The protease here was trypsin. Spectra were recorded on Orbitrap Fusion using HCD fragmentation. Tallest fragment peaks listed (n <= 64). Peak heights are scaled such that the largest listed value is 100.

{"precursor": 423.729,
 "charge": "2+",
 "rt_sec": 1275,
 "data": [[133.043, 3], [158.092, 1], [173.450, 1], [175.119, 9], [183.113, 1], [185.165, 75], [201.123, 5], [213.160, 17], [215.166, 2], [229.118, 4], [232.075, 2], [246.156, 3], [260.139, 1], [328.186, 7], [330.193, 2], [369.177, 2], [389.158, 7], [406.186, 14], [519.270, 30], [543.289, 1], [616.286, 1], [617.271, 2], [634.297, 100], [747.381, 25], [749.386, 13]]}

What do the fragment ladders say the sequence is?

The precursor ion at m/z 423.729 carries charge 2+, so its neutral mass is 845.443 Da.

y series | from C-terminus | start H2O + H+ (19.018):
y1 175.119: +156.101 = R
y2 246.156: +71.037 = A
y3 406.186: +160.030 = C(+57.02)
y4 519.270: +113.084 = L/I
y5 634.297: +115.027 = D
y6 747.381: +113.084 = L/I
From the last y ion to the whole peptide (MH+): 99.07 = V

b ladder, read from the N-terminal end, beginning with a proton (1.007):
b2 213.160: +212.153 = a gap, perhaps L/I + V
b3 328.186: +115.026 = D

VLDIC(+57.02)AR, calculated mass 845.443 Da, is the peptide that was matched. Telling L from I takes more than these masses.

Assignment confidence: near certain, 99%
Identified fragments:
634.297	y5+
185.165	a2+
519.270	y4+
747.381	y6+
213.160	b2+
406.186	y3+
175.119	y1+
389.158	y3-NH3+
328.186	b3+
201.123	internal LD-CO
229.118	internal LD
246.156	y2+
133.043	immonium C(cam)
617.271	y5-NH3+
232.075	internal C(+57.02)A
158.092	y1-NH3+
616.286	y5-H2O+
260.139	y4++